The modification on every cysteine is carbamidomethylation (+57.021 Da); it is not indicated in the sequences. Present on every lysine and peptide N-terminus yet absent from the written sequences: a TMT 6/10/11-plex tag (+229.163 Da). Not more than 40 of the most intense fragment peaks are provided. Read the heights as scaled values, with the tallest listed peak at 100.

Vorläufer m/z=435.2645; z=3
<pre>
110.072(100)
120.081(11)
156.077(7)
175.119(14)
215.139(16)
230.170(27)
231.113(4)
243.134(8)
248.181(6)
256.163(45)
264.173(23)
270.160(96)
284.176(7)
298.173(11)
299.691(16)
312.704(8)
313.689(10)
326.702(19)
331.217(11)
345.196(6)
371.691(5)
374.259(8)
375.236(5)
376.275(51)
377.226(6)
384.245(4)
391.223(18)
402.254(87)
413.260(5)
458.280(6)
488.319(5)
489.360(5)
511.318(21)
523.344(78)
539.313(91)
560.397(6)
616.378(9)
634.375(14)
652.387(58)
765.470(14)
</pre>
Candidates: {"TAHLEFK": "confident"}
PTMs: only the fixed ones | Chemical formula: C55[13C]8H100N12[15N]2O15 | Mass error: +1.2 ppm | Intensity explained: 78% | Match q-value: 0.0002 | Precursor neutral mass: 1302.772 Da | Residues whose order the peaks leave open: none
Annotation: y1 376.275, y2 523.344, y4 765.470, b1 331.217, b2 402.254, b3 539.313, b3^2 270.160, b4^2 326.702, b5^2 391.223, y3-18 634.375, b2-18 384.245, a2 374.259, a3 511.318, parent^2 652.387, int. LE-28 215.139, int. LE 243.134, immonium H 110.072, immonium F 120.081, cleaved tag 230.170

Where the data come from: The biological source of the sample is Oceanidesulfovibrio marinus. Sample details: run type: fraction series; strain: CS1; material: cells. Protease for the digest: trypsin. The mass spectrometer used was Q Exactive Plus, with HCD as the fragmentation method.